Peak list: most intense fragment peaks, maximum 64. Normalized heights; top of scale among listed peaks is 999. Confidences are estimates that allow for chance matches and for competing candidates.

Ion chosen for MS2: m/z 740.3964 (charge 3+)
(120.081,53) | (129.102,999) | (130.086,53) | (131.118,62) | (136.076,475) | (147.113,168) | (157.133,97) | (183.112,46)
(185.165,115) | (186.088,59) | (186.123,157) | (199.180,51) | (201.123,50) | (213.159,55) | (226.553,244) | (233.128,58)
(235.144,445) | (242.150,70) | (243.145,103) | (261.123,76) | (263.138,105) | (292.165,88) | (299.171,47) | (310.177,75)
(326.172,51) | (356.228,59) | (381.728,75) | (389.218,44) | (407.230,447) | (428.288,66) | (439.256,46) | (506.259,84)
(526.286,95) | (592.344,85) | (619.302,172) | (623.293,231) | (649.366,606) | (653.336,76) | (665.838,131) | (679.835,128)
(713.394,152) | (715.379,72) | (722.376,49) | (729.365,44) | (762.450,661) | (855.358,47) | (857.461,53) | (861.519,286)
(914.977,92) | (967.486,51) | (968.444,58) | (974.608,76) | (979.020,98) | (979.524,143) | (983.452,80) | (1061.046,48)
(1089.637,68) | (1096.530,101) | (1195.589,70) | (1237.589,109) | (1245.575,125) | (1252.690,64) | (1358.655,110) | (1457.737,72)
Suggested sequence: VYKDFGKEYDIVIGGKPYK
Certainty: confident
Not ruled out: none in contention
Modified residues: none | Bond coverage: 14 of 18 | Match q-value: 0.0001 | Taxon: Fervidobacterium pennivorans | Precursor neutral mass: 2218.167 Da
Assigned peaks:
mz,ion
129.102,y1-H2O
762.450,y7
649.366,y6
136.076,imm. Y
407.230,y3
235.144,a2
861.519,y8
623.293,b10^2
147.113,y1
186.123,GK internal
979.524,y17^2+i
679.835,b11^2
1245.575,b10
185.165,IV-CO internal
1358.655,b11
263.138,b2
243.145,GGK internal
979.020,y17^2
914.977,y16^2
292.165,y2-H2O
592.344,y5
506.259,b4
974.608,y9
261.123,PY internal
653.336,b5
381.728,y7^2
310.177,y2
1457.737,b12
1089.637,y10
1252.690,y11
356.228,IGGK internal
233.128,PY-CO internal
213.159,IV internal
120.081,imm. F
130.086,y1-NH3
857.461,y15^2
967.486,b8
389.218,y3-H2O
729.365,b12^2

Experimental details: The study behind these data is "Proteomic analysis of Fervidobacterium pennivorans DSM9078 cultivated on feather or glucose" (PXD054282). Organism(s): Fervidobacterium pennivorans DSM 9078. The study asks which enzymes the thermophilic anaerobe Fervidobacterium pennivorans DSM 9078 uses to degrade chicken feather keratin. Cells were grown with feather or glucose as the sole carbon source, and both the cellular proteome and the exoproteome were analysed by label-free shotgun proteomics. Recorded for this sample: strain: DSM 9078; genome: CP003260. The peptides result from digestion with trypsin. Data were collected on Orbitrap Exploris 480.